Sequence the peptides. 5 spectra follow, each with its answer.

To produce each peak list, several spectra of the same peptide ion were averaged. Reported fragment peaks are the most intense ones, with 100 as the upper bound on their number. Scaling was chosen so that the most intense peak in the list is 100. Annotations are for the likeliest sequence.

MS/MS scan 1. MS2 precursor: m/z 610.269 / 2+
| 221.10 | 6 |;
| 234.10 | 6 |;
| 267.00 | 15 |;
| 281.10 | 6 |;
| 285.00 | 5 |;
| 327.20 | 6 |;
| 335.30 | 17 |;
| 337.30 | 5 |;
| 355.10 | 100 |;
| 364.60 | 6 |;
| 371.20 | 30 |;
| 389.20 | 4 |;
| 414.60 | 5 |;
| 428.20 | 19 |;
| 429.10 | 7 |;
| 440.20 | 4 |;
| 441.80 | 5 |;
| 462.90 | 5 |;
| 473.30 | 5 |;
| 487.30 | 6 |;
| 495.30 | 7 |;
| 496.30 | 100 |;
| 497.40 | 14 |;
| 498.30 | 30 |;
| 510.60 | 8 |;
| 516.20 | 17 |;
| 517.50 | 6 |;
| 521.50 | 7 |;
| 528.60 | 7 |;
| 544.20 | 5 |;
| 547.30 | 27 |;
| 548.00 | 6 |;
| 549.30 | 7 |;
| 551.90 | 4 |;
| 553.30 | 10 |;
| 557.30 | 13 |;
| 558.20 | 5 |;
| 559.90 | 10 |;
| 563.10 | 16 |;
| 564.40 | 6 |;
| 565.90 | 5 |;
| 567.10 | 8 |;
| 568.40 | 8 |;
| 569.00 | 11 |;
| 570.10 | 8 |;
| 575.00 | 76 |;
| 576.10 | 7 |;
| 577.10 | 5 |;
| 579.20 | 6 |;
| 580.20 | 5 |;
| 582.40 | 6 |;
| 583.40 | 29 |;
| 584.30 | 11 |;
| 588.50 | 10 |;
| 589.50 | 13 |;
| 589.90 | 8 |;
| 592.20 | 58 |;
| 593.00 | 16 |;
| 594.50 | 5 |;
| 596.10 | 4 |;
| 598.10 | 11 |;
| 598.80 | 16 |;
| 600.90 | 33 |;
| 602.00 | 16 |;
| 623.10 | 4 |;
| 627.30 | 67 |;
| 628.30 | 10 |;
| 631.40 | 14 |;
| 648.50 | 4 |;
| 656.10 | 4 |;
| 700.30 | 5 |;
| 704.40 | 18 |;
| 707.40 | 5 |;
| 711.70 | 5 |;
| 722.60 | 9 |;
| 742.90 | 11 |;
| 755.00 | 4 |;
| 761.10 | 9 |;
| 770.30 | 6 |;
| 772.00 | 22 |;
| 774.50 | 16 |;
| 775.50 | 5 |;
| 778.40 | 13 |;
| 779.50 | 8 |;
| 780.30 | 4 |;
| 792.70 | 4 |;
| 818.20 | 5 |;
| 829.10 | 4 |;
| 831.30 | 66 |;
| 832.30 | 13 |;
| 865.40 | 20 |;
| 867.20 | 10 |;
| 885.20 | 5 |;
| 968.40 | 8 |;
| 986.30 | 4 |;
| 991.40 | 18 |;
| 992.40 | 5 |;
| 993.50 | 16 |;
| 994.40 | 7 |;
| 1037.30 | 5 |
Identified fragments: 234.10 [y2+] | 335.30 [y3+] | 371.20 [b3-H2O+] | 389.20 [b3+] | 428.20 [b4-H2O+] | 429.10 [b4-H2O+ iso1] | 496.30 [y8++] | 498.30 [y4+] | 600.90 [parent-H2O++] | 627.30 [y5+] | 628.30 [y5+ iso1] | 704.40 [b6-H2O+] | 774.50 [y6+] | 775.50 [y6+ iso1] | 831.30 [y7+] | 832.30 [y7+ iso1] | 867.20 [b7-H2O+] | 885.20 [b7+] | 968.40 [b8-H2O+] | 986.30 [b8+] | 991.40 [y8+] | 992.40 [y8+ iso1]
Proposed sequence: EVC(cam)GFEYTSK
Est. probability: 99%

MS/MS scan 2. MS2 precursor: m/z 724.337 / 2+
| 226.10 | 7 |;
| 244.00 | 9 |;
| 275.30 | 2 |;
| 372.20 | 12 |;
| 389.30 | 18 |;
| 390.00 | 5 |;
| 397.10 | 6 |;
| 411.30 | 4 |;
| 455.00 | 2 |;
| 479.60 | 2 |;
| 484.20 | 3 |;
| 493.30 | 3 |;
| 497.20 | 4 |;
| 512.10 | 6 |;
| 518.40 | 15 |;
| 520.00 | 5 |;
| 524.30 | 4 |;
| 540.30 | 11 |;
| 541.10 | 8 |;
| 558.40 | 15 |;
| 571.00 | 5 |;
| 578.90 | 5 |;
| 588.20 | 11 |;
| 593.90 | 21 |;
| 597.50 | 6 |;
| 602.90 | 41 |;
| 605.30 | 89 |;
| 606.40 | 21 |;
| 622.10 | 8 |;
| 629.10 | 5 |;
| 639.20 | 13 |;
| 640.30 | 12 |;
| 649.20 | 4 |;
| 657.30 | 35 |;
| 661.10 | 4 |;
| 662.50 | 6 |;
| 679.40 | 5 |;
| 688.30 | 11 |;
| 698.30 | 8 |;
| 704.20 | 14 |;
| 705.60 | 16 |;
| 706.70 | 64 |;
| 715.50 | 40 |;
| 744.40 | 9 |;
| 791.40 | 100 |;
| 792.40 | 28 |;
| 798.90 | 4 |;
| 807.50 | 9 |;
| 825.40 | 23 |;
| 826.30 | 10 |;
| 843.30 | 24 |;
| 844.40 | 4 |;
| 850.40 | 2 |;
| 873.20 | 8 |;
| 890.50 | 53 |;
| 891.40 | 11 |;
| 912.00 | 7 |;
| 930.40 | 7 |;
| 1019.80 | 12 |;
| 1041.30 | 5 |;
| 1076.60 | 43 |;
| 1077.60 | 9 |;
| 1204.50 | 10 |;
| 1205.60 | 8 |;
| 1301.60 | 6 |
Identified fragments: 226.10 [b2-H2O+] | 244.00 [b2+] | 275.30 [y2+] | 372.20 [b3+] | 389.30 [y3+] | 411.30 [b4-H2O+] | 518.40 [y4+] | 540.30 [b5-H2O+] | 558.40 [b5+] | 593.90 [y11-H2O++] | 602.90 [y11++] | 605.30 [y5+] | 606.40 [y5+ iso1] | 657.30 [b6+] | 715.50 [parent-H2O++] | 744.40 [b7+] | 791.40 [y7+] | 792.40 [y7+ iso1] | 825.40 [b8-H2O+] | 826.30 [b8-H2O+ iso1] | 843.30 [b8+] | 844.40 [b8+ iso1] | 890.50 [y8+] | 891.40 [y8+ iso1] | 930.40 [b9+] | 1076.60 [y10+] | 1077.60 [y10+ iso1] | 1204.50 [y11+] | 1205.60 [y11+ iso1] | 1301.60 [b12+]
Proposed sequence: DQQGEVSVSENQK
Est. probability: 99%

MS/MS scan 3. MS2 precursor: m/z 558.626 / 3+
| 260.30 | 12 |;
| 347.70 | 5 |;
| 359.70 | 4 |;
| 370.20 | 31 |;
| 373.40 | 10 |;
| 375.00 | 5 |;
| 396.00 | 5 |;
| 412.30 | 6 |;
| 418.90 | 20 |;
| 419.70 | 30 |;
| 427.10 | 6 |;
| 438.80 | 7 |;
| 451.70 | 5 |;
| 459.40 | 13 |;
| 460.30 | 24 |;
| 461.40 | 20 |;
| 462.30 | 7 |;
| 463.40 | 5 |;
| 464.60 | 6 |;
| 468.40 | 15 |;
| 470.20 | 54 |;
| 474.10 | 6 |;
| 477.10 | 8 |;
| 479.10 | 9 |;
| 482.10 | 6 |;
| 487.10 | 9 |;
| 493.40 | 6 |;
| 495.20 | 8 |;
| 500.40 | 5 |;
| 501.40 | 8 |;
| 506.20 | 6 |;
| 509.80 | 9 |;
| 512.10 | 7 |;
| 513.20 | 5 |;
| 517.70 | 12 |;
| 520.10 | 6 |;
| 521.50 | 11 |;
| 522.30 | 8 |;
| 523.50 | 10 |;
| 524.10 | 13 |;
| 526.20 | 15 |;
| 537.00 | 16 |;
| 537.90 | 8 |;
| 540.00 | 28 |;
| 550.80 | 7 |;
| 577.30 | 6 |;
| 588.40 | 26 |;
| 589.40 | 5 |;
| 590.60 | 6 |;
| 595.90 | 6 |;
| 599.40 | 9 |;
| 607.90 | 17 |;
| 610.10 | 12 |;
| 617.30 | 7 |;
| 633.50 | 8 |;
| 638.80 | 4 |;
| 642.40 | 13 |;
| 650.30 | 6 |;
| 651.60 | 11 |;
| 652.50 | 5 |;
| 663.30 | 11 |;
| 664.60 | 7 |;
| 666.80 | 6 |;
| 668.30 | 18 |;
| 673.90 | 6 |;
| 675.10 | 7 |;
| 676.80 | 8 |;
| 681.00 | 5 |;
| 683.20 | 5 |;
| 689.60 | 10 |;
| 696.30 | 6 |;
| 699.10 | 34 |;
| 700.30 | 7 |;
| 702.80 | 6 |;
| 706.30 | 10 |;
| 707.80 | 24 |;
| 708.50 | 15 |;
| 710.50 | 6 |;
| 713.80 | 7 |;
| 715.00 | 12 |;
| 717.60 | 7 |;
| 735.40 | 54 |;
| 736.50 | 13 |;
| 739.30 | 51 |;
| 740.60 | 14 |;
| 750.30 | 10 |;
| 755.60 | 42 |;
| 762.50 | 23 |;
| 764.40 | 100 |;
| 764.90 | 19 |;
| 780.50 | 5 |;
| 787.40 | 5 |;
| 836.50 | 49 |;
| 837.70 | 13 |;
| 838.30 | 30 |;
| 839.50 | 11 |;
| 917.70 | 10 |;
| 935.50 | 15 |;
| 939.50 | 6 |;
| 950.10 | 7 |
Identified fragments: 260.30 [y2+] | 370.20 [b7++] | 373.40 [y3+] | 418.90 [y7++] | 419.70 [b8++] | 460.30 [y4+] | 468.40 [y8++] | 470.20 [b9++] | 482.10 [b5+] | 588.40 [y5+] | 589.40 [y5+ iso1] | 607.90 [b11++] | 642.40 [b12-H2O++] | 650.30 [b6-H2O+] | 651.60 [b12++] | 668.30 [b6+] | 699.10 [b13-H2O++] | 707.80 [b13++] | 735.40 [y6+] | 736.50 [y6+ iso1] | 739.30 [b7+] | 755.60 [b14-H2O++] | 764.40 [b14++] | 836.50 [y7+] | 838.30 [b8+] | 935.50 [y8+] | 939.50 [b9+]
Proposed sequence: HDAASWAVTFQSLIK
Est. probability: 99%

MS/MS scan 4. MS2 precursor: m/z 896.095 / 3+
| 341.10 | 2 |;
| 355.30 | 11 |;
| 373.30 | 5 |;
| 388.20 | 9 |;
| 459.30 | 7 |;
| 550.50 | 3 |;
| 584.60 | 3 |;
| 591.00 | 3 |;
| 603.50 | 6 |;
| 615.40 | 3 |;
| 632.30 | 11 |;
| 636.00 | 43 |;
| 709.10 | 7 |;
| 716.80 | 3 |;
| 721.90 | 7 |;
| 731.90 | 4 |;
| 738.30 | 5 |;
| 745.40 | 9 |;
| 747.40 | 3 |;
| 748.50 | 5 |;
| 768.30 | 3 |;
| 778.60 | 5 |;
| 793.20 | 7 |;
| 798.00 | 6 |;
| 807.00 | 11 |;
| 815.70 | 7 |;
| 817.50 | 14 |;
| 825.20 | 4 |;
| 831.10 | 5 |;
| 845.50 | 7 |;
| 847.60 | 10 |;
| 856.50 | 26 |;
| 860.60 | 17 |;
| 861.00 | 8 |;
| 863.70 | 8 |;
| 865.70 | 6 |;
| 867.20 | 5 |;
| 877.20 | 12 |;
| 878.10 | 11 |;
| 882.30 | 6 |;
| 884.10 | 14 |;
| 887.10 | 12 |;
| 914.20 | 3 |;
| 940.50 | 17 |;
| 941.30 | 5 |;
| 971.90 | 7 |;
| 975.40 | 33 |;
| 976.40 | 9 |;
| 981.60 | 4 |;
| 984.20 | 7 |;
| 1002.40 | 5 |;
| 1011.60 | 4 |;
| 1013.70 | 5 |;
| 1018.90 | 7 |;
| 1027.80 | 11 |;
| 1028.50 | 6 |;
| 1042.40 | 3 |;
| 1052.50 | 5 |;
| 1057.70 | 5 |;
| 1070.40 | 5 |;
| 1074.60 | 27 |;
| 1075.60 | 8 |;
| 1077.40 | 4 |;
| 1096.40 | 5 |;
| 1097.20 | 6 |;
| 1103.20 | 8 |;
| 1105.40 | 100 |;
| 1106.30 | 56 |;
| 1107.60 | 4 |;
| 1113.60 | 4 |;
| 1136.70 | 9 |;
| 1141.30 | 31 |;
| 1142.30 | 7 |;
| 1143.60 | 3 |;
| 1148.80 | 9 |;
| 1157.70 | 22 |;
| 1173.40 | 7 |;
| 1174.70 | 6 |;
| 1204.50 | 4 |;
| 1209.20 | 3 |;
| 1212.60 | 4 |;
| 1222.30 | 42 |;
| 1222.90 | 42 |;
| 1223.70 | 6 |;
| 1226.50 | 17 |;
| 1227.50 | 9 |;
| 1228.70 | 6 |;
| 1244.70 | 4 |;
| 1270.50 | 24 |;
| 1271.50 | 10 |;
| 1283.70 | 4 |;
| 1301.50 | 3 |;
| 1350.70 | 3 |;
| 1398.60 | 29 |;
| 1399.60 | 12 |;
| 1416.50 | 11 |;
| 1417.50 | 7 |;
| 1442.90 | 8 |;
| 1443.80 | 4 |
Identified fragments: 355.30 [y3-H2O+] | 388.20 [b3-H2O+] | 459.30 [b4-H2O+] | 632.30 [y5+] | 636.00 [y11++] | 721.90 [y13++] | 745.40 [y6+] | 778.60 [y14++] | 807.00 [b15++] | 856.50 [b16++] | 860.60 [y7+] | 975.40 [y8+] | 976.40 [y8+ iso1] | 1013.70 [y18++] | 1027.80 [b19++] | 1042.40 [b9-H2O+] | 1074.60 [y9+] | 1075.60 [y9+ iso1] | 1105.40 [y20++] | 1141.30 [y21++] | 1148.80 [b21-H2O++] | 1157.70 [b21++] | 1222.30 [b22++] | 1222.90 [y22++] | 1226.50 [b11-H2O+] | 1227.50 [b11-H2O+ iso1] | 1244.70 [b11+] | 1270.50 [y11+ or b23++] | 1301.50 [b12+] | 1398.60 [b13-H2O+] | 1399.60 [b13-H2O+ iso1] | 1416.50 [b13+] | 1417.50 [b13+ iso1] | 1442.90 [y13+] | 1443.80 [y13+ iso1]
Proposed sequence: ELYAPSFDHAIGDPVVDDIC(cam)VEPK
Est. probability: 99%

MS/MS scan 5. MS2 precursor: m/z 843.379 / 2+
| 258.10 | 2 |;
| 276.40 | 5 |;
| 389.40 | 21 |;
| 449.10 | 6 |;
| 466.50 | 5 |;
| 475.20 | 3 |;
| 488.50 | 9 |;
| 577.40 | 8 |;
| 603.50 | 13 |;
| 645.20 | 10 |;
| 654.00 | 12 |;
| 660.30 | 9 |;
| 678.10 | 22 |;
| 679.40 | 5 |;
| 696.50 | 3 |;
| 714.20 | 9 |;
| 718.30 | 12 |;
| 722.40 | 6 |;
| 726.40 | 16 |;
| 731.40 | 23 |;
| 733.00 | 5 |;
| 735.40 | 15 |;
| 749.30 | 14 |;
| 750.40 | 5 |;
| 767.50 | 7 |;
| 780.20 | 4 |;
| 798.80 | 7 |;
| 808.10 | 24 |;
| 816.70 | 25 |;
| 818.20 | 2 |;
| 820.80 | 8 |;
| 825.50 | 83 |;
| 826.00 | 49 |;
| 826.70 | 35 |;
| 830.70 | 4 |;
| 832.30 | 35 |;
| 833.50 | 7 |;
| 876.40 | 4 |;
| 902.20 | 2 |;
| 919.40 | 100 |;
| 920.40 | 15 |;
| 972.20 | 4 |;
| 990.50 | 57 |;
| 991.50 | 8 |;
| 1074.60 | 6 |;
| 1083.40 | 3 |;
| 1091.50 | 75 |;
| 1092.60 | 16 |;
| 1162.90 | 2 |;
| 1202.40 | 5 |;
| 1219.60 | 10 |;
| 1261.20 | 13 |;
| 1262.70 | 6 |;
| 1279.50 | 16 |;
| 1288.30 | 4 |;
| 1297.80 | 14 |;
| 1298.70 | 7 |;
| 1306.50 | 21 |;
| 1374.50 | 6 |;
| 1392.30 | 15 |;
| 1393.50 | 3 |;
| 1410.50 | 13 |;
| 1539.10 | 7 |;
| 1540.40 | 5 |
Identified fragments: 258.10 [y2-H2O+] | 389.40 [y3+] | 449.10 [b4-H2O+] | 488.50 [y4+] | 603.50 [y5+] | 654.00 [y12++] | 678.10 [b6-H2O+] | 679.40 [b6-NH3+] | 696.50 [b6+] | 718.30 [y6+] | 726.40 [y13-H2O++] | 735.40 [y13++] | 749.30 [b7-H2O+] | 767.50 [b7+] | 832.30 [y7+] | 919.40 [y8+] | 920.40 [y8+ iso1] | 990.50 [y9+] | 991.50 [y9+ iso1] | 1074.60 [y10-NH3+] | 1083.40 [b10+] | 1091.50 [y10+] | 1092.60 [y10+ iso1] | 1202.40 [y11-NH3+] | 1219.60 [y11+] | 1279.50 [b12-H2O+] | 1306.50 [y12+] | 1410.50 [b13+]
Proposed sequence: ESYSQTASNDDVIEK
Est. probability: 99%

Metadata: The material is from Schizosaccharomyces pombe. Method used for fragmentation: CID. MS2 resolution: low (0.5 m/z tolerance).